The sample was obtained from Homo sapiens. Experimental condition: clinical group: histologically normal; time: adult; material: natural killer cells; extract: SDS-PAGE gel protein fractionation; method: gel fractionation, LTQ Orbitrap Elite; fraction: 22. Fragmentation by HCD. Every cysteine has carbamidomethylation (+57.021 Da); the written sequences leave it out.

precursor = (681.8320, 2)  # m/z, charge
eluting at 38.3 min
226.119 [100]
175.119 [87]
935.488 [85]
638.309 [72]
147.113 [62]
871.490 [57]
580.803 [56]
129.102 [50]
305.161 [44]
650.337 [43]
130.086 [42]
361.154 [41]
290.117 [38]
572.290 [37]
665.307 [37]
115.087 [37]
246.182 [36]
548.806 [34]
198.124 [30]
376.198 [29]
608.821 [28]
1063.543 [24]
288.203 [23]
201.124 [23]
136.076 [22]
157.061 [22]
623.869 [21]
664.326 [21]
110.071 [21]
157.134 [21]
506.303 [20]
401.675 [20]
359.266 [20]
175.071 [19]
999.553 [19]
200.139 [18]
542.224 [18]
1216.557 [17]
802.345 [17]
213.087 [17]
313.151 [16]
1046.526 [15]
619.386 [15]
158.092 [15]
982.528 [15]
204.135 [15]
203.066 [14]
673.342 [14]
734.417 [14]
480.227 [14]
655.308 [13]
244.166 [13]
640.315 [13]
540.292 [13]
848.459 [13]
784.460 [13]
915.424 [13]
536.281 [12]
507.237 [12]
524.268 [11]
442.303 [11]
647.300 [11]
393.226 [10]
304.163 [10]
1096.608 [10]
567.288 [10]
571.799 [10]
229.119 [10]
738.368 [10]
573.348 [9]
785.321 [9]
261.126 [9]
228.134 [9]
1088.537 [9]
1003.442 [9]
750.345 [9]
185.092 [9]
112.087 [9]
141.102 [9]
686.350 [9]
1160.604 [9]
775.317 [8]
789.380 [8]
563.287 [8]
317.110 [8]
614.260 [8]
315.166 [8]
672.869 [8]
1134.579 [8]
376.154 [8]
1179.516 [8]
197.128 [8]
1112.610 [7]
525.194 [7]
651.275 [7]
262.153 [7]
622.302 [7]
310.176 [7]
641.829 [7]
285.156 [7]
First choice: SDPQSNDIM[+15.9949]LVK
Est. probability: 0.99
Runners-up: none found
Modified residues: oxidation on M9; Molecular formula: C56H95N15O22S; Theoretical neutral mass: 1361.6497 Da; Precursor mass error: -0.2 ppm; Intensity explained: 41%; Bond coverage: 11 of 11; Protein: Granzyme K (GZMK, P49863); Taxon: Homo sapiens; Measured neutral mass: 1361.649 Da; Order taken from the database: none
Labelled peaks: 129.102 [y1-H2O]; 130.086 [y1-NH3]; 147.113 [y1]; 175.071 [a2]; 203.066 [b2]; 246.182 [y2]; 313.151 [int PQS]; 317.110 [int SND]; 359.266 [y3]; 376.154 [int DIM[+15.9949]]; 442.303 [y4-CH4SO]; 506.303 [y4]; 542.224 [int PQSND]; 548.806 [y10-CH4SO++]; 571.799 [y10-H2O++]; 572.290 [y10-NH3++]; 580.803 [y10++]; 619.386 [y5]; 638.309 [y11++]; 655.308 [int PQSNDI]; 734.417 [y6]; 784.460 [y7-CH4SO]; 848.459 [y7]; 871.490 [y8-CH4SO]; 935.488 [y8]; 999.553 [y9-CH4SO]; 1046.526 [y9-NH3]; 1063.543 [y9]; 1096.608 [y10-CH4SO]; 1160.604 [y10]; 1216.557 [b11]